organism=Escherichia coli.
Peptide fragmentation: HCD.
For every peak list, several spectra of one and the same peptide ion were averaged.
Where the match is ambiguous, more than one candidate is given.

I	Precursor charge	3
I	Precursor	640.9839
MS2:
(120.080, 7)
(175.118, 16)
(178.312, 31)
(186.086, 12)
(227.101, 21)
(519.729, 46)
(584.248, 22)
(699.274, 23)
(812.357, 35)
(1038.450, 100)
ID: ANLDLASVVPELDMYDR - 90%
Elemental formula: C83H133N21O29S | Share of listed intensity explained: 88% | Residues the ladder does not order: A1-N2, L3-V9, P10-E11, M14-D16
Identified fragments: 175.118: y(1); 186.086: b(2); 227.101: internal PE; 519.729: y(8)++; 584.248: y(4); 699.274: y(5); 812.357: y(6); 1038.450: y(8)